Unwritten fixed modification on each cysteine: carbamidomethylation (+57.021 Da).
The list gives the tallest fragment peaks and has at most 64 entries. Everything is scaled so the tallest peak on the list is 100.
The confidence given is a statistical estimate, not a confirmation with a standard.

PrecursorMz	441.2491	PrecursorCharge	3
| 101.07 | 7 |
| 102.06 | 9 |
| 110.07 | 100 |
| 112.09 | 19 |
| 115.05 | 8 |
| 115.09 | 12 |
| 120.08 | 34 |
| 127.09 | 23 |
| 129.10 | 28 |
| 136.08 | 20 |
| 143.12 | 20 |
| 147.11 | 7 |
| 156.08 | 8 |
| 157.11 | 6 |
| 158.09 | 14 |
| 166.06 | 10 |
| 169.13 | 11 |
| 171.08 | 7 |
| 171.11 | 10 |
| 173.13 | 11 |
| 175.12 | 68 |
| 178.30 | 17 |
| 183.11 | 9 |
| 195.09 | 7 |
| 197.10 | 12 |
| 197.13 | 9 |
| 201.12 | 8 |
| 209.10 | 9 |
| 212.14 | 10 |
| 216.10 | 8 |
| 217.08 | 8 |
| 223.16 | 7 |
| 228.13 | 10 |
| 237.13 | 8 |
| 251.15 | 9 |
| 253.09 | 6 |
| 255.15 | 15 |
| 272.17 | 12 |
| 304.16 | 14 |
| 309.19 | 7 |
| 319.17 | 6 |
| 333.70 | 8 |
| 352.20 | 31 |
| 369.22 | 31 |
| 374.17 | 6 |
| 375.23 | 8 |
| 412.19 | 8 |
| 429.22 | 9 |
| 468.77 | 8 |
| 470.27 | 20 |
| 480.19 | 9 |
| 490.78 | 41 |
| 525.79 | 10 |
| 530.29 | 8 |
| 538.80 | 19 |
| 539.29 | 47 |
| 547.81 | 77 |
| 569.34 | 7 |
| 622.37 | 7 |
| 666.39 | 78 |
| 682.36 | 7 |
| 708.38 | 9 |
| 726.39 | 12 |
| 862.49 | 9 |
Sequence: GGLNTGRPVTPPR (0.99)
Modifications: none
Molecular formula: C56H96N20O17
Bond coverage: 9 of 12
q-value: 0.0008
Termini: one end was not made by the enzyme
Order not shown by the fragments: T5-R7
Fragment matches: 112.09 imm R-17; 115.05 b2; 143.12 internal-GL-28; 157.11 y1-18; 158.09 y1-17; 169.13 internal-PV-28; 171.11 internal-GL; 173.13 internal-VT-28; 175.12 y1; 183.11 internal-VT-18; 197.13 internal-PV; 201.12 internal-VT; 216.10 internal-NT; 228.13 b3; 255.15 y2-17; 272.17 y2; 333.70 y6(2+); 352.20 y3-17; 369.22 y3; 429.22 internal-NTGR; 470.27 y4; 490.78 y9(2+); 525.79 b11(2+); 538.80 y10-18(2+); 539.29 y10-17(2+); 547.81 y10(2+); 569.34 y5; 666.39 y6; 862.49 y8-17

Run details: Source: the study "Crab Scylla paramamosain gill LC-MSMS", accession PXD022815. The sample under study is from Scylla paramamosain. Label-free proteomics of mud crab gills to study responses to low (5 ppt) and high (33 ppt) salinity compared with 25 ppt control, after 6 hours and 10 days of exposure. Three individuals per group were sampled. The proteins were cleaved with trypsin. Measured on Orbitrap Fusion Lumos (HCD).